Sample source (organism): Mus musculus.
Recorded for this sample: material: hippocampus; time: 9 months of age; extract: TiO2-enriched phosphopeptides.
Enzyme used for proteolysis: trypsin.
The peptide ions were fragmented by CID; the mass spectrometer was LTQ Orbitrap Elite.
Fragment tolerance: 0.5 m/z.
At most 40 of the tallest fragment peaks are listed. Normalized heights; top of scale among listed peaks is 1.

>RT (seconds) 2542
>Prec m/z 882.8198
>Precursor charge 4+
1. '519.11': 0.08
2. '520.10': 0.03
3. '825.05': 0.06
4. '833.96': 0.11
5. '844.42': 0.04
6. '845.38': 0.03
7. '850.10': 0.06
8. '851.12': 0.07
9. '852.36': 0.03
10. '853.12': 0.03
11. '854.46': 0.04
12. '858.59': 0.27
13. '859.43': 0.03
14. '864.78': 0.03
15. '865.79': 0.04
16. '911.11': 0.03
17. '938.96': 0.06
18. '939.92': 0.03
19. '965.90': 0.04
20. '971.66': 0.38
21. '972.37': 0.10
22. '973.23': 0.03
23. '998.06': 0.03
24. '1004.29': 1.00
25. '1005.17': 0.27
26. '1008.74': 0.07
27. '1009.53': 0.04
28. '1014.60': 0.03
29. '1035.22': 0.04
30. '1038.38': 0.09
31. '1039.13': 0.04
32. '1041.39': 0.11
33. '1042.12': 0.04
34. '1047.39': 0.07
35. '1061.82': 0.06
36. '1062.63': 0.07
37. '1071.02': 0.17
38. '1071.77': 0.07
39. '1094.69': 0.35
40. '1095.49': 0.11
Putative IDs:
  SC[+57.0215]AAEPEVEPEAHEGDGDKKGS[+79.9663]AEGS[+79.9663]S[+79.9663]DEEGK [low, 45%]
  S[+79.9663]C[+57.0215]AAEPEVEPEAHEGDGDKKGSAEGS[+79.9663]S[+79.9663]DEEGK [very low, 10%]
  S[+79.9663]C[+57.0215]AAEPEVEPEAHEGDGDKKGS[+79.9663]AEGSS[+79.9663]DEEGK [very low, 5%]
  S[+79.9663]C[+57.0215]AAEPEVEPEAHEGDGDKKGS[+79.9663]AEGS[+79.9663]SDEEGK [very low, 5%]
Positional isomers that this scan does not fully resolve.
Ion assignments, taking the likeliest candidate:
- 519.11: b5
- 520.10: b5 iso1
- 844.42: b8
- 858.59: prec-H3PO4++++
- 971.66: y26+++ or y27-H3PO4+++
- 1004.29: y27+++
- 1038.38: y29-H3PO4+++
- 1041.39: y28-H2O+++ or y28-NH3+++
- 1071.02: y29+++
- 1094.69: y30+++